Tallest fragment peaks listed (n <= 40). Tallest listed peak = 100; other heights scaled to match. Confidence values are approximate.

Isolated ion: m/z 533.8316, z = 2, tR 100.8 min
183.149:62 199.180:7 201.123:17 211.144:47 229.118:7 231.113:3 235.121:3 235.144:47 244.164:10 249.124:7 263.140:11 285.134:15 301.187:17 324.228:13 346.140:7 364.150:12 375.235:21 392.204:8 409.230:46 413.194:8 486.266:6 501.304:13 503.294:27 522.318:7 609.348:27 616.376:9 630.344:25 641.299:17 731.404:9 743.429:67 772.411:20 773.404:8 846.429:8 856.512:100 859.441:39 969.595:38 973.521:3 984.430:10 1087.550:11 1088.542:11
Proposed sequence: PLILQ[+0.9840]SLGPK
Assignment confidence: 0.99
Modifications: deamidation on Q5; Calculated monoisotopic mass: 1065.6434 Da; Mass error: +4.9 ppm; Matched intensity: 50%; Source protein: CD2-associated protein (CD2AP, Q9Y5K6); Position in protein: 244-253; Measured neutral mass: 1065.649 Da; Residues the ladder does not order: S6-L7, P9-K10
Assigned peaks: 183.149: a2, 201.123: internal-SL, 211.144: b2, 244.164: y2, 301.187: y3, 324.228: b3, 501.304: y5, 630.344: y6, 743.429: y7, 856.512: y8, 969.595: y9

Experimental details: Source organism: Homo sapiens. Sample details: run type: fraction series; material: cell lysate tryptic digest; method: 2D SCX-RP UHPLC-MS/MS, long gradients; fraction: SCX 50 mM salt step. Peptides were generated by digestion with trypsin. Note that fragmentation was by HCD.